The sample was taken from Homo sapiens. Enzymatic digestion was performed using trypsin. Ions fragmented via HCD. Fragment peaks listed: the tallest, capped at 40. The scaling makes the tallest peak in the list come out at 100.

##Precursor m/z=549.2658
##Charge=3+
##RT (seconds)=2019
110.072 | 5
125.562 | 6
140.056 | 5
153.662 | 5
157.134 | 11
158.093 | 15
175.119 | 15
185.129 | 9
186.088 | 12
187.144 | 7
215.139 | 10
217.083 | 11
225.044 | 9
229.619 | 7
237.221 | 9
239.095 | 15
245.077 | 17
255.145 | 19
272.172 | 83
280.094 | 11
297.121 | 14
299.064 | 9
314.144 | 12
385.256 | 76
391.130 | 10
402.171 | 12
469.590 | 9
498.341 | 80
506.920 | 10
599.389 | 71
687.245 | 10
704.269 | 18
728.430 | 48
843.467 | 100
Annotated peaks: [(175.119, "y1"), (272.172, "y2"), (385.256, "y3"), (498.341, "y4"), (599.389, "y5"), (728.430, "y6"), (843.467, "y7"), (186.088, "b2"), (314.144, "b3"), (704.269, "b6"), (255.145, "y2-NH3"), (297.121, "b3-NH3"), (687.245, "b6-NH3"), (158.093, "a2"), (187.144, "int. TL-CO"), (215.139, "int. TL"), (217.083, "int. DE-CO"), (245.077, "int. DE"), (391.130, "int. QDM(ox)")]
Peptide call: NAQDM(ox)QVDETLIPR
Conf.: confident, 99%
Modifications: oxidation on M5; Intensity explained: 83%; Cleavages seen: 10 of 13; Protein match: Sodium-dependent phosphate transport protein 4 (SLC17A3, O00476); Location: 16-29; Stretches of unproven order: N1-A2, D4-Q6